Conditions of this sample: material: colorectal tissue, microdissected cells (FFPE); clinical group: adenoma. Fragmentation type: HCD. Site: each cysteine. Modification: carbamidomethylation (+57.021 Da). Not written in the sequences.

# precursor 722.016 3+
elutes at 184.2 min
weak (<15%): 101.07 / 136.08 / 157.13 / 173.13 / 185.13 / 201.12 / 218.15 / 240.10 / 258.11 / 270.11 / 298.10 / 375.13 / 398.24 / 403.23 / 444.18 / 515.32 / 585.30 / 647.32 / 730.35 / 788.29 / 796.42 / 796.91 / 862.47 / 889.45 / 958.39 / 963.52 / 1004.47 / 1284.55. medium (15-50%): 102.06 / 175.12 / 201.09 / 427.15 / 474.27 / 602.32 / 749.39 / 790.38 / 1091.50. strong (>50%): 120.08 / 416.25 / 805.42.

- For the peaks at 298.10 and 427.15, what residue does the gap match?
  Gap: 129.05 | Match: glutamate (E) | Residue mass: 129.04

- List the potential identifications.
  (pyro)-QDAEQPTRYETLFQALDR
Estimated confidence: 99%
Also possible: none in contention

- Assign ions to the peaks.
  101.07 (immonium Q); 102.06 (immonium E); 120.08 (immonium F); 136.08 (immonium Y); 157.13 (internal AL-CO); 175.12 (y1); 185.13 (internal AL); 201.09 (internal AE); 240.10 (internal EQ-H2O); 258.11 (internal EQ); 270.11 (a3); 298.10 (b3); 403.23 (y3); 427.15 (b4); 474.27 (y4); 585.30 (y5-NH3); 602.32 (y5); 647.32 (internal PTRYE); 749.39 (y6); 796.42 (y13-H2O²⁺); 796.91 (y13-NH3²⁺); 805.42 (y13²⁺); 862.47 (y7); 963.52 (y8); 1284.55 (b11-H2O)

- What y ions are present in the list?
  y1, y3, y4, y5, y6, y7, y8 and y13.

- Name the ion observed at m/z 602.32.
  Ion y5 is the peak at m/z 602.32: the last 5 residues (QALDR), charge 1+.